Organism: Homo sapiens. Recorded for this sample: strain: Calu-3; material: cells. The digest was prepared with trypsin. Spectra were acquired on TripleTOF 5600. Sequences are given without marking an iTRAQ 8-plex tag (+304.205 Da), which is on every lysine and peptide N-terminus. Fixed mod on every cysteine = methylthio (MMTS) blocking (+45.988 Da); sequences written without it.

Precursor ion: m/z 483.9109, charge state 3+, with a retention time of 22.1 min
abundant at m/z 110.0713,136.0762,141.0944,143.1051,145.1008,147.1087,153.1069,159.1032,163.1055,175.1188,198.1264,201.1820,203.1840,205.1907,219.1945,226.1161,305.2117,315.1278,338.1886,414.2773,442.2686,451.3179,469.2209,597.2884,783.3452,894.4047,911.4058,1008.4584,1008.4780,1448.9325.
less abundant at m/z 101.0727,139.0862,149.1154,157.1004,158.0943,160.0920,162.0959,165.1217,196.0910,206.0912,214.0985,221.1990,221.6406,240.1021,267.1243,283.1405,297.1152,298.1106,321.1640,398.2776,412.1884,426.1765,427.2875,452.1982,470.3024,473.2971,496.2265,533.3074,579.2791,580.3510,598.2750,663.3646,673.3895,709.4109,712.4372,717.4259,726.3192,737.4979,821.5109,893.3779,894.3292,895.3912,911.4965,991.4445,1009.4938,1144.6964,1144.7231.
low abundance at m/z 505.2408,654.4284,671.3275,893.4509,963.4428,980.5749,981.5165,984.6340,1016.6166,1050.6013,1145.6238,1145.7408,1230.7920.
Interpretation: HPQGEQMYR
Posterior probability: 0.99
Precursor mass error: -2.0 ppm | Backbone bonds with an ion: 8 of 8 | Protein match: Plectin (PLEC, Q15149) | Taxon: Homo sapiens | Order taken from the database: none
Fragment matches:
ion	m/z
imm(H)	110.0713
imm(Y)	136.0762
y1-NH3	158.0943
y1	175.1188
b1 2+	221.6406
int(PQG)	283.1405
whole tag	305.2117
int(QGE)	315.1278
y2	338.1886
a1	414.2773
b1	442.2686
y3-NH3	452.1982
y3	469.2209
y8-NH3 2+	496.2265
y4	597.2884
y5	726.3192
y6	783.3452
y7-H2O	893.3779
y7	911.4058
b6	981.5165
y8-NH3	991.4445
y8	1008.4584